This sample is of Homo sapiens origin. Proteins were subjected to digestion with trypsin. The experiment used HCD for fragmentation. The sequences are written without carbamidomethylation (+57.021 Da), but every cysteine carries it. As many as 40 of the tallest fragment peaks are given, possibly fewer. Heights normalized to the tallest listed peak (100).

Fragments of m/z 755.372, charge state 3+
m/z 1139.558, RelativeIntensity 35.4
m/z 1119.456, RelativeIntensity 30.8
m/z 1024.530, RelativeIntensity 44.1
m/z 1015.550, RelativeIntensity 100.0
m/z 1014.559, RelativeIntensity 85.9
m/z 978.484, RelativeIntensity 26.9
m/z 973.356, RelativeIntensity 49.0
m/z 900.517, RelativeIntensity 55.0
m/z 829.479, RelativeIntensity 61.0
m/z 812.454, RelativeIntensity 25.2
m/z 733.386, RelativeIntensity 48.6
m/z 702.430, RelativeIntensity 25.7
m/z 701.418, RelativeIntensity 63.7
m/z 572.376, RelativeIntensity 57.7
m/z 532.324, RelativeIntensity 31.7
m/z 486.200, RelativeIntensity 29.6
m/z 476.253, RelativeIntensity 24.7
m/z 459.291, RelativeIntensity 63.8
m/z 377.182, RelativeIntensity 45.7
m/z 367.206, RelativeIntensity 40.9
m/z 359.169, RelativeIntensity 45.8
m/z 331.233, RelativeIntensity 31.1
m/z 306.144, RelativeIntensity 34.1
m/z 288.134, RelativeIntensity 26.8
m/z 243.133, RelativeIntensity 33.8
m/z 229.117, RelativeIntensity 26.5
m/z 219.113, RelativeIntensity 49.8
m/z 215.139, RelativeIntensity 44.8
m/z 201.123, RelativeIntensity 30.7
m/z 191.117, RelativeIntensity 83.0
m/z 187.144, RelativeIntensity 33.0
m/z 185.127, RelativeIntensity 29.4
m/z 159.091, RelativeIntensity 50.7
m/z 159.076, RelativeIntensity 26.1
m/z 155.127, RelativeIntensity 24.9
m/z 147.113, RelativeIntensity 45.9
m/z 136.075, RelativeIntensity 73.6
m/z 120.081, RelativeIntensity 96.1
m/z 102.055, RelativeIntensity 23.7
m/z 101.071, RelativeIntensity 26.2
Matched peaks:
immonium F: 120.081
y10: 1014.559
a2: 191.117
y5: 459.291
y7: 701.418
y8: 829.479
y6: 572.376
y9: 900.517
b2: 219.113
y1: 147.113
b4-H2O: 359.169
b4: 377.182
int(TI): 215.139
b3: 306.144
int(EL): 243.133
int(TI-CO): 187.144
y3: 331.233
b12-H2O: 1119.456
int(AL): 185.127
b3-H2O: 288.134
immonium Q: 101.071
int(SA): 159.076
y8-NH3: 812.454
b5: 476.253
immonium E: 102.055
Putative IDs: {"AFSAVDTDGN(deam)GTINAQELGAALK": "fairly high, 95%"}
Matched intensity: 64% | Backbone bonds with an ion: 12 of 22 | Source protein: Calmodulin-like protein 5 (CALML5, Q9NZT1) | Protein's organism: Homo sapiens | Order not fixed by the main ion series: A1-F2, D6-I13, G19-A20, A21-L22